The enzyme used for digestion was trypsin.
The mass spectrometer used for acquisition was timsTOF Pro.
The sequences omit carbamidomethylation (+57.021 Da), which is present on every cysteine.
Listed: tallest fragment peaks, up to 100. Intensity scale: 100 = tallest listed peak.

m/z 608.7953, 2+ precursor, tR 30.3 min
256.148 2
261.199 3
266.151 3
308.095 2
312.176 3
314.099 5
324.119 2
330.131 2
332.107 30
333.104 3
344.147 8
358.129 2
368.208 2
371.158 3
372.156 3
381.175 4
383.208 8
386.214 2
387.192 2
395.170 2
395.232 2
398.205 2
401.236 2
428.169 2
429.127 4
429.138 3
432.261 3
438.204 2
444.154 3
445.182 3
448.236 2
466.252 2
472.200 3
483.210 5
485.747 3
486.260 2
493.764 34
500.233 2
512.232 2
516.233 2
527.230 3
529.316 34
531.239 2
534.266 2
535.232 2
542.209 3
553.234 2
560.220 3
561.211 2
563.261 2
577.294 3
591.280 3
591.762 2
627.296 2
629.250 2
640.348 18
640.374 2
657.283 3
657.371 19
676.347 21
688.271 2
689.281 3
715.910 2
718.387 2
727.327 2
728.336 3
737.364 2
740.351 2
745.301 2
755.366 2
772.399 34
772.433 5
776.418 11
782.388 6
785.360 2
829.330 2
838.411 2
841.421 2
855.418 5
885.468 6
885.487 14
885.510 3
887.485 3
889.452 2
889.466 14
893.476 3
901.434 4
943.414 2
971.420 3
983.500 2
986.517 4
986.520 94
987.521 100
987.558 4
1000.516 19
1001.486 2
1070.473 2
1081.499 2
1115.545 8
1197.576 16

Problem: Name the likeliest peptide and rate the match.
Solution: TDDLDQPWVK
Posterior probability: 99%

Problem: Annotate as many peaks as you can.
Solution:
b3-H2O: 314.10
b3: 332.11
int(DDL): 344.15
int(PWV): 383.21
y3: 432.26
y4: 529.32
b5-H2O: 542.21
b5: 560.22
y5-NH3: 640.35
y5: 657.37
b6: 688.27
y6-NH3: 755.37
y6: 772.40
y7: 885.49
a8: 943.41
b8: 971.42
y8-NH3: 983.50
y8: 1000.52
b9: 1070.47
y9: 1115.55

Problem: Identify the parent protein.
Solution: Lipoprotein (BruAb2_0273, Q579H7), residues 241 to 250.

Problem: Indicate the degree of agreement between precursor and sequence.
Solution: The computed m/z is 608.7959; the error is therefore -0.9 ppm.

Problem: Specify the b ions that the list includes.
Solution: b3, b5, b6, b8 and b9.